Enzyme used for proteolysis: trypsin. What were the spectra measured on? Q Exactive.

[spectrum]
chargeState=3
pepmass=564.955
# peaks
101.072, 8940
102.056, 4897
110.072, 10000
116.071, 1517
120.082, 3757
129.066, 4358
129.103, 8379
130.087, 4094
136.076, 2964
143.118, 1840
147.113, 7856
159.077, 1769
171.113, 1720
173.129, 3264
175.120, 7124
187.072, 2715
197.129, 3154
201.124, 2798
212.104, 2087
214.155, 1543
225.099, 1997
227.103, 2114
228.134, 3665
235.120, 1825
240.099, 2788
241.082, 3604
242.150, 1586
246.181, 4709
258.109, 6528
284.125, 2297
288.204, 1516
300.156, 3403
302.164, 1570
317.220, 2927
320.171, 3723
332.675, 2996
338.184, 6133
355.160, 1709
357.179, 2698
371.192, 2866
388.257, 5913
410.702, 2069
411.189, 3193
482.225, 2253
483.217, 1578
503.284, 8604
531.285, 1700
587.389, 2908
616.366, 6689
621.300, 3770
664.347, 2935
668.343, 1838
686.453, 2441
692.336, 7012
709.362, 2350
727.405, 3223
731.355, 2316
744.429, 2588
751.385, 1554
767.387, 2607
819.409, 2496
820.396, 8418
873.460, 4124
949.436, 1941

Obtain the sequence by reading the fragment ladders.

The precursor sits at m/z 564.955 with charge 3+, so the neutral mass is 1691.843 Da.

y ions: C-terminus first, starting mass water plus a proton (19.018):
y1 147.113: +128.095 = K
y2 246.181: +99.068 = V
y3 317.220: +71.039 = A
y4 388.257: +71.037 = A
y5 503.284: +115.027 = D
y6 616.366: +113.082 = L/I
y7 744.429: +128.063 = Q
y8 873.460: +129.031 = E
Step from the final y ion to the whole peptide (MH+): 819.39 = unidentified residues

b ladder from the N-terminus, baseline proton = 1.007:
b2 201.124: +200.117 = a gap that may be L/I + S, or T + V (this step gives no order)
b3 338.184: +137.060 = H
b 621.300: +283.116 = a gap that may be P + W (this step gives no order)
b 692.336: +71.036 = A
b 820.396: +128.060 = Q
b 949.436: +129.040 = E

Sequence with mass gaps: [gap 200.117]H[gap 283.116]AQEQLDAAVK. L = Leu or Ile.

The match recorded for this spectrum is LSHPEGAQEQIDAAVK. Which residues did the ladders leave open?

200.117: LS, 200.116 by calculation
283.116: PEG, 283.117 by calculation
Peptide mass: 1691.848 Da (calculated).

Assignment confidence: 99%
Fragment matches: 147.113 -> y1+, 246.181 -> y2+, 317.220 -> y3+, 388.257 -> y4+, 503.284 -> y5+, 616.366 -> y6+, 744.429 -> y7+, 873.460 -> y8+, 201.124 -> b2+, 338.184 -> b3+, 621.300 -> b6+, 692.336 -> b7+, 820.396 -> b8+, 410.702 -> b8++, 949.436 -> b9+, 129.103 -> y1-H2O+, 130.087 -> y1-NH3+, 727.405 -> y7-NH3+, 320.171 -> b3-H2O+, 173.129 -> a2+, 664.347 -> a7+, 129.066 -> int GA, 143.118 -> int AV-CO, 159.077 -> int EG-CO, 171.113 -> int AV, 187.072 -> int EG, 214.155 -> int QI-CO, 225.099 -> int SH, 227.103 -> int PE, 235.120 -> int HP, 240.099 -> int QE-H2O, 242.150 -> int QI, 258.109 -> int QE, 284.125 -> int PEG, 300.156 -> int IDA, 355.160 -> int PEGA, 357.179 -> int QID, 371.192 -> int EQI, 483.217 -> int PEGAQ, 101.072 -> immonium Q, 102.056 -> immonium E, 110.072 -> immonium H